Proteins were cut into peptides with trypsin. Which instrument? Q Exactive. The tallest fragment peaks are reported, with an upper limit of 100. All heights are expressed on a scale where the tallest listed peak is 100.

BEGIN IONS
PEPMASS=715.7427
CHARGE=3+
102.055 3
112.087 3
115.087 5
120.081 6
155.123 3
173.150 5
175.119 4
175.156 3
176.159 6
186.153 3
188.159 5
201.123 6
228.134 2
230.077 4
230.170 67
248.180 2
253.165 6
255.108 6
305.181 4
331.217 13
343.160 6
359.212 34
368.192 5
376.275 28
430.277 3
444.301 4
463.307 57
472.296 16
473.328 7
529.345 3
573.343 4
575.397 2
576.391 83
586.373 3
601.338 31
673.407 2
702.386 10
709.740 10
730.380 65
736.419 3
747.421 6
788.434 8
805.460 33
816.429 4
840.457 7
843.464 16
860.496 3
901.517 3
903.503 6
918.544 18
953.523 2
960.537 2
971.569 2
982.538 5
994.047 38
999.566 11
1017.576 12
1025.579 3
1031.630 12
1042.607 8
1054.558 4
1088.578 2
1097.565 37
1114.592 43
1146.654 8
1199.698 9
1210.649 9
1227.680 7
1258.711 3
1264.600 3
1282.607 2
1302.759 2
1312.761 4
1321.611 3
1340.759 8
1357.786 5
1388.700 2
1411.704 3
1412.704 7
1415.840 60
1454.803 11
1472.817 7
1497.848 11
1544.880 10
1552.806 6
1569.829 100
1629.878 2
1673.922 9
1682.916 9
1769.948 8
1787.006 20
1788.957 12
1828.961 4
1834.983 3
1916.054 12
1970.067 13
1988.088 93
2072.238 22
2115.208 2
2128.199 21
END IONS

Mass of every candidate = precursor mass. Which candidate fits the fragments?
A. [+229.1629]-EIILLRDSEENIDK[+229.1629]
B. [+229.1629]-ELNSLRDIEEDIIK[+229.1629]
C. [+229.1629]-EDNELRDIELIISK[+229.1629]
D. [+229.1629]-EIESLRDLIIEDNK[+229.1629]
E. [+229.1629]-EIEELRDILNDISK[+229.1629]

E

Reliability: 0.99
Fragment annotation:
* 376.275 = y1 +K[+229.1629]
* 463.307 = y2 +S
* 576.391 = y3 +I
* 805.460 = y5 +ND
* 918.544 = y6 +L
* 1031.630 = y7 +I
* 1146.654 = y8 +D
* 1302.759 = y9 +R
* 1415.840 = y10 +L
* 1544.880 = y11 +E
* 1673.922 = y12 +E
* 1787.006 = y13 +I
* 359.212 = b1 +[+229.1629]-E
* 472.296 = b2 +I
* 601.338 = b3 +E
* 730.380 = b4 +E
* 843.464 = b5 +L
* 999.566 = b6 +R
* 1114.592 = b7 +D
* 1227.680 = b8 +I
* 1340.759 = b9 +L
* 1454.803 = b10 +N
* 1569.829 = b11 +D
* 1682.916 = b12 +I
* 1769.948 = b13 +S
* 673.407 = y4-18
* 788.434 = y5-17
* 901.517 = y6-17
* 982.538 = b6-17
* 1097.565 = b7-17
* 1210.649 = b8-17
* 1552.806 = b11-17
* 331.217 = a1
* 444.301 = a2
* 573.343 = a3
* 702.386 = a4
* 971.569 = a6
* 1312.761 = a9
* 709.740 = precursor-18^3+
* 201.123 = int. IS
* 228.134 = int. LN
* 230.077 = int. ND
* 343.160 = int. LND
* 102.055 = imm E
* 112.087 = imm R-17
* 230.170 = whole tag